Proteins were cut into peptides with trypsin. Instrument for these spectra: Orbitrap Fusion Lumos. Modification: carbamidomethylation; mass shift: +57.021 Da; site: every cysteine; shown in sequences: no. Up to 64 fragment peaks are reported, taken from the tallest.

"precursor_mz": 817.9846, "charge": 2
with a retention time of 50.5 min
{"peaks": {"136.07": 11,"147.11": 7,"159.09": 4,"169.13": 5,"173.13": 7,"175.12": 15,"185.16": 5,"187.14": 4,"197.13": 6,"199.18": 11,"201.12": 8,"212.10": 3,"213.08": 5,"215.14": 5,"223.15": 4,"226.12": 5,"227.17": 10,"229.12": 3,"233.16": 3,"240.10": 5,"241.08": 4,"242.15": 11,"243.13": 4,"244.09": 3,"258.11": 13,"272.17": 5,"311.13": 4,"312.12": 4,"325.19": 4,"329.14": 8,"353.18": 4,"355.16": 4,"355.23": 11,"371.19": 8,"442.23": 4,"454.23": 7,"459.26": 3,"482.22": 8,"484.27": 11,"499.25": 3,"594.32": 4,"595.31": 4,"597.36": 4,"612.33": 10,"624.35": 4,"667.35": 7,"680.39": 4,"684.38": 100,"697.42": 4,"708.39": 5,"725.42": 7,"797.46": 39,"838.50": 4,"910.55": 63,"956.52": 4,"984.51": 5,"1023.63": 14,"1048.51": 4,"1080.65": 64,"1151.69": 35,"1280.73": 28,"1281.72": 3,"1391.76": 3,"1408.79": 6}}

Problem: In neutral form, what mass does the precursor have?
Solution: First m/z − 1.00728, then × 2: 1633.955 Da.

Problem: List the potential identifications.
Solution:
1. LLQEAGILIPQGGVAR 99%

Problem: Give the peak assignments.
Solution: 175.12 [y1]; 199.18 [a2]; 226.12 [internal-PQ]; 227.17 [b2]; 240.10 [internal-QE-H2O]; 242.15 [internal-LQ]; 258.11 [internal-QE]; 311.13 [internal-QEA-H2O]; 329.14 [internal-QEA]; 353.18 [internal-LQE-H2O]; 355.23 [b3]; 371.19 [internal-LQE]; 442.23 [internal-LQEA]; 459.26 [y5]; 484.27 [b4]; 594.32 [b6-H2O]; 595.31 [b6-NH3]; 612.33 [b6]; 667.35 [y7-NH3]; 684.38 [y7]; 697.42 [a7]; 708.39 [b7-NH3]; 725.42 [b7]; 797.46 [y8]; 838.50 [b8]; 910.55 [y9]; 1023.63 [y10]; 1080.65 [y11]; 1151.69 [y12]; 1280.73 [y13]; 1391.76 [y14-NH3]; 1408.79 [y14]

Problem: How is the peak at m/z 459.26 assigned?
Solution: The ion y5 accounts for m/z 459.26: the last 5 residues (GGVAR), charge 1+.

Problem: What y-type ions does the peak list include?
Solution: y1, y5, y7, y8, y9, y10, y11, y12, y13 and y14.

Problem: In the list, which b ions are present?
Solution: b2, b3, b4, b6, b7 and b8.